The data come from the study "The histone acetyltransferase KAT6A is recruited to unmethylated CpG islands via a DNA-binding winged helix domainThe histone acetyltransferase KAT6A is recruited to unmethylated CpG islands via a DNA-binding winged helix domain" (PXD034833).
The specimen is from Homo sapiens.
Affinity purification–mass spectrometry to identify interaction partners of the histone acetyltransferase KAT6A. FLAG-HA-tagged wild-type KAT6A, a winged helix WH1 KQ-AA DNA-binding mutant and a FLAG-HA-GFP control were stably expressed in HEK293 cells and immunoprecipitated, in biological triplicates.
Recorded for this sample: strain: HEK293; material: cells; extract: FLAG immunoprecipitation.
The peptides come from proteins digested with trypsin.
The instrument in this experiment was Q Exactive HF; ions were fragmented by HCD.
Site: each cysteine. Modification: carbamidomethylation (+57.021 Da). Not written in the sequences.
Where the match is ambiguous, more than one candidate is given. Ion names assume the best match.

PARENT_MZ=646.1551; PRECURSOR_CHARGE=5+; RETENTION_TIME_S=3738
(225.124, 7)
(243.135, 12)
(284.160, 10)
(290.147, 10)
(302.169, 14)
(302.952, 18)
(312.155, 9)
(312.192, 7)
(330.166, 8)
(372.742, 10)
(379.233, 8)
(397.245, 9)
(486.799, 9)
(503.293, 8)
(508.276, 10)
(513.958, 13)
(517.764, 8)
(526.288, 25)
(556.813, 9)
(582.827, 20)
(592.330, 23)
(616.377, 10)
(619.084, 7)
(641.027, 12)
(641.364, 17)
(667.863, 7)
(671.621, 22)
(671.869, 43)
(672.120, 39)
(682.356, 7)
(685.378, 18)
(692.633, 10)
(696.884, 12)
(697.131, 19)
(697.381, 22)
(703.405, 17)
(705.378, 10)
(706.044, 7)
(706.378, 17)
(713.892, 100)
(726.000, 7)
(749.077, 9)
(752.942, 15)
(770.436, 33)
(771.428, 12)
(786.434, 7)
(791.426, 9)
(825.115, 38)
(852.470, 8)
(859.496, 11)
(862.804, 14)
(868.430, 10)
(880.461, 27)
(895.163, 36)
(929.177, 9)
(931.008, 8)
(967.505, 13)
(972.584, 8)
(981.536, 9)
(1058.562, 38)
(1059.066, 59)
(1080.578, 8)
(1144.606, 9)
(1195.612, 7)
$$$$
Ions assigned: {"713.892": "y13++", "1059.066": "y20++ isotope", "825.115": "y24+++", "1058.562": "y20++", "895.163": "y26+++", "770.436": "y14++", "526.288": "b5-H2O", "592.330": "y10++", "685.378": "y12++", "706.378": "y20+++ isotope", "302.169": "a3", "862.804": "y25+++", "513.958": "y14+++", "243.135": "b2", "705.378": "y13-NH3++", "290.147": "y2", "556.813": "y9++", "791.426": "y23+++", "312.155": "b3-H2O", "931.008": "y17++", "330.166": "b3", "225.124": "b2-H2O", "312.192": "LTP internal", "706.044": "y20+++"}
Potential peptides:
- ELSLTPITGAKPSATGYLGSVAAKRPLQEDR - 99%
Mods: none; Theoretical neutral mass: 3225.7357 Da; Explained intensity: 50%; Bonds covered: 14 of 30; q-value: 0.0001; From protein: Protein Wiz (WIZ, O95785); Protein positions: 1333-1363; Measured neutral mass: 3225.739 Da; Order not fixed by the main ion series: E1-L2, L4-T5, G9-K11, P12-A14, T15-Y17, S20-V21, A23-E29, D30-R31